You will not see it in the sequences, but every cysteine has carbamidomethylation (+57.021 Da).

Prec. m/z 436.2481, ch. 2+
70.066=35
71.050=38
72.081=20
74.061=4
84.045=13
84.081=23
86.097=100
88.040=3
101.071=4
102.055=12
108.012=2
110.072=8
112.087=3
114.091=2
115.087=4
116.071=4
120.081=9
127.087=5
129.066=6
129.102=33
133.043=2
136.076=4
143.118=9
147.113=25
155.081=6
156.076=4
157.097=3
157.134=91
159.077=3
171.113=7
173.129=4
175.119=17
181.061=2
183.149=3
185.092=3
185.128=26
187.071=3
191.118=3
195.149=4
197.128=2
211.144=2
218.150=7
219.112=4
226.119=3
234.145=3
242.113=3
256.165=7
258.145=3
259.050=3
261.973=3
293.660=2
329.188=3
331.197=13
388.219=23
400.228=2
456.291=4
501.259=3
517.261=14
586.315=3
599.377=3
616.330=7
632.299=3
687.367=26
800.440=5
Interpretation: AIAVEGPSK (0.99)
Molecular formula: C38H66N10O13
Precursor error: +0.6 ppm
Share of listed intensity explained: 74%
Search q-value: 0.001
Residues the ladder does not order: A1-I2
Peak identities:
  70.07 imm. P
  72.08 imm. V
  84.05 imm. E-H2O
  84.08 imm. K-NH3
  86.10 imm. L/I
  102.06 imm. E
  127.09 internal GP-CO
  129.10 y1-H2O
  143.12 internal AV-CO
  147.11 y1
  155.08 internal GP
  157.10 internal PS-CO
  157.13 a2
  159.08 internal EG-CO
  171.11 internal AV
  185.09 internal PS
  185.13 b2
  187.07 internal EG
  234.15 y2
  242.11 internal GPS
  256.17 b3
  331.20 y3
  388.22 y4
  517.26 y5
  616.33 y6
  687.37 y7

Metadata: Sampled organism(s): Canis lupus familiaris. The sample: strain: adipose-derived mesenchymal stem cells; material: secretome (conditioned culture medium); health: healthy donor; medium: serum-free DMEM low glucose, 48 h; extract: TCA/deoxycholate protein precipitation, trypsin digest. Digestion of the proteins employed trypsin. The measurements were made on Q Exactive Plus.